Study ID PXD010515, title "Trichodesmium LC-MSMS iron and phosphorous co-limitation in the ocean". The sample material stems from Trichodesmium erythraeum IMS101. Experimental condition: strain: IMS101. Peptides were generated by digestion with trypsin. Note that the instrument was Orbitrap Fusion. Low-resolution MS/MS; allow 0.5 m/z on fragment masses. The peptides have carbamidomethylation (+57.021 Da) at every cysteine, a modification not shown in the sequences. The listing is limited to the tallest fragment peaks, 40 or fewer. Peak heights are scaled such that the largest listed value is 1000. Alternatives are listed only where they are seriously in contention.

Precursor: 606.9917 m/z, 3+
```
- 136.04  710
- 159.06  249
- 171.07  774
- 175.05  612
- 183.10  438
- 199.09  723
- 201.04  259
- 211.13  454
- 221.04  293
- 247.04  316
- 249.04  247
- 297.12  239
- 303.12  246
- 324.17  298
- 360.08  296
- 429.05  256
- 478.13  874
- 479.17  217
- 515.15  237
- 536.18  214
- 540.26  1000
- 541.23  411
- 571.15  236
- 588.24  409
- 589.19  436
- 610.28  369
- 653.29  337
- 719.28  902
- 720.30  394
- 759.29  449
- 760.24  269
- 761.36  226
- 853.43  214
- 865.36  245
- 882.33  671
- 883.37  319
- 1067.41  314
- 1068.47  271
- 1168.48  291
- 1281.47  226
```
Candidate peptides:
#1 VVEPILTGQYLQTSDR [99%]
Formula: C80H131N21O27
Bond coverage: 8 of 15
Protein match: NAD(P)H-quinone oxidoreductase subunit K (ndhK, Q10YT4)
Location: 195-210
Taxon: Trichodesmium erythraeum
Neutral mass: 1817.953 Da
Residues the ladder does not order: E3-I5, G8-Q9, L11-Q12, T13-D15
Ions assigned: y1 = 175.05, y4 = 478.13, y6 = 719.28, y7 = 882.33, y9 = 1067.41, y10 = 1168.48, y11 = 1281.47, b2 = 199.09, y5-17 = 589.19, y7-17 = 865.36, a2 = 171.07, y3-17 or y6(2+) = 360.08, imm Y = 136.04, y4 13C = 479.17, y6 13C = 720.30, y7 13C = 883.37, y9 13C = 1068.47